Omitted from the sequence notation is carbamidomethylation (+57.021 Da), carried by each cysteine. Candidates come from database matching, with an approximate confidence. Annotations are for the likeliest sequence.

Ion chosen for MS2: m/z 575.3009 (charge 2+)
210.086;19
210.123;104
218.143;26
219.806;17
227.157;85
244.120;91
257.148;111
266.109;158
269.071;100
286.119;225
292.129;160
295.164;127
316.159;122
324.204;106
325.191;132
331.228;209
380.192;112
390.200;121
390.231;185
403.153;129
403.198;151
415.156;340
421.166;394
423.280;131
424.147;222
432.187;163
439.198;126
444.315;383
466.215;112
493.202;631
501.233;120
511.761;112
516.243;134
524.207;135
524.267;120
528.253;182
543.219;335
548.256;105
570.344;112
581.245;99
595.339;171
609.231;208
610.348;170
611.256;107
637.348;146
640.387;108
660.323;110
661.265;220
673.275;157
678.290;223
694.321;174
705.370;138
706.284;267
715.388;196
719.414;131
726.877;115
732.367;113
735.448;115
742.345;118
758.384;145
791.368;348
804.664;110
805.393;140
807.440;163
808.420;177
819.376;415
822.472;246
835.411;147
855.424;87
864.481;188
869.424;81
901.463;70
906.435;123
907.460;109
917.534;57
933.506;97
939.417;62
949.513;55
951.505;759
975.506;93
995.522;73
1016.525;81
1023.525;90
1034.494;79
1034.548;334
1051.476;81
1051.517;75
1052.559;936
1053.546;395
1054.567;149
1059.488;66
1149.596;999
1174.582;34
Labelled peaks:
mz,ion
331.228,y3 +LAK
444.315,y4 +L
735.448,y6 +QY
864.481,y7 +E
995.522,y8 +M
1052.559,y9 +G
286.119,b3 +PGM
543.219,b5 +EQ
706.284,b6 +Y
819.376,b7 +L
1034.548,y9-H2O
678.290,a6
791.368,a7
1149.596,prec
Top hit: PGMEQYLLAK, probability 99%
Modified residues: none
Calculated mass: 1148.5900 Da
Mass error: -2.4 ppm
Explained intensity: 31%
Backbone bonds with an ion: 7 of 9
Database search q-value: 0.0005
Protein: Sorting nexin-9 (Snx9, Q91VH2)
Location: 214-223
Organism: Mus musculus
Residues whose order the peaks leave open: L8-K10

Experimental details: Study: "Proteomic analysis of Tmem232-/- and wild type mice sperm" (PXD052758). Source species: Mus musculus. The protein sample was treated with trypsin for digestion. Instrument: timsTOF Pro. Charge deconvolution was applied to those fragments whose charge was readable.